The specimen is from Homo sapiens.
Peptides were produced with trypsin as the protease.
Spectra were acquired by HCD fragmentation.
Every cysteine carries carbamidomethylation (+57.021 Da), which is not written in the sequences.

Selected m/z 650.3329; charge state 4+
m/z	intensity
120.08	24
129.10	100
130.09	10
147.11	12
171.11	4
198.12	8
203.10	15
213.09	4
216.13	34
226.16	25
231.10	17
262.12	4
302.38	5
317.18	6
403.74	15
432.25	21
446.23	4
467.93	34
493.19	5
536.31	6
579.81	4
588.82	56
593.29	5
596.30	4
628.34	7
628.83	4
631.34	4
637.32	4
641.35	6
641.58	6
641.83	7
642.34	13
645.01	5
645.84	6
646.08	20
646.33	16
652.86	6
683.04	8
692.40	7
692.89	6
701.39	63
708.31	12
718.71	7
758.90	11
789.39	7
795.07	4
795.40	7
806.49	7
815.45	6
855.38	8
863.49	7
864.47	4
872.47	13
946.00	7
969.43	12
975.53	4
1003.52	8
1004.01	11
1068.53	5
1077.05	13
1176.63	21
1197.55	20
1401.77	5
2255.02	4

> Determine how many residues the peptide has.
23 residues long.

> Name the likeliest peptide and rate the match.
SKTEFDFNIDPKPSEGPGTKYLK (secure)

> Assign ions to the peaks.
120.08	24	Imm-F
129.10	100	y1-H2O
130.09	10	y1-NH3
147.11	12	y1
171.11	4	?
198.12	8	b2-H2O
203.10	15	TE-CO internal
213.09	4	DP internal
216.13	34	b2
226.16	25	PK internal
231.10	17	TE internal
262.12	4	FN internal
302.38	5	?
317.18	6	b3
403.74	15	y7(2+)
432.25	21	y8(2+)
446.23	4	b4
467.93	34	y13(3+)
493.19	5	TEFD internal
536.31	6	?
579.81	4	y11-H2O(2+)
588.82	56	y11(2+)
593.29	5	b5
596.30	4	PKPSEG internal
628.34	7	?
628.83	4	?
631.34	4	?
637.32	4	?
641.35	6	?
641.58	6	?
641.83	7	?
642.34	13	?
645.01	5	?
645.84	6	p-H2O(4+)
646.08	20	p-NH3(4+)
646.33	16	p-NH3(4+)+i
652.86	6	y12(2+)
683.04	8	?
692.40	7	y6-NH3
692.89	6	?
701.39	63	y13(2+)
708.31	12	b6
718.71	7	?
758.90	11	y14(2+)
789.39	7	?
795.07	4	y21(3+)
795.40	7	?
806.49	7	?
815.45	6	y15(2+)
855.38	8	b7
863.49	7	y8
864.47	4	?
872.47	13	y16(2+)
946.00	7	y17(2+)
969.43	12	b8
975.53	4	?
1003.52	8	y18(2+)
1004.01	11	y18(2+)+i
1068.53	5	y19-NH3(2+)
1077.05	13	y19(2+)
1176.63	21	y11
1197.55	20	b10
1401.77	5	y13
2255.02	4	?

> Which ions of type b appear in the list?
b2, b3, b4, b5, b6, b7, b8 and b10.

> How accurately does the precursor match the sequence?
Error +0.4 ppm vs. calculated m/z 650.3326.